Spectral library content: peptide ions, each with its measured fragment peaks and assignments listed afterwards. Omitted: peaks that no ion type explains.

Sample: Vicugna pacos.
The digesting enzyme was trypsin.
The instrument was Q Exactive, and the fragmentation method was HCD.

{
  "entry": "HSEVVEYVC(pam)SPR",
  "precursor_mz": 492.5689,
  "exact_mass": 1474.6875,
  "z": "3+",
  "mz": [102.06, 110.07, 112.09, 136.08, 158.09, 175.12, 201.12, 217.08, 225.10, 229.12, 255.14, 272.17, 336.13, 342.18, 354.14, 359.20, 425.21, 453.21, 533.25, 552.28, 632.32, 681.32, 795.38],
  "i": [18, 53, 8, 100, 16, 49, 9, 4, 21, 6, 24, 10, 5, 4, 18, 12, 8, 23, 41, 9, 14, 11, 8],
  "ann": ["imm. E", "imm. H", "imm. R-17", "imm. Y", "y(1)-17", "y(1)", "internal EV-28", "internal SE", "b(2)", "internal EV", "y(2)-17", "y(2)", "b(3)-18", "y(3)-17", "b(3)", "y(3)", "a(4)", "b(4)", "y(4)", "b(5)", "y(5)", "b(6)", "y(6)"]
}
Estimated confidence: good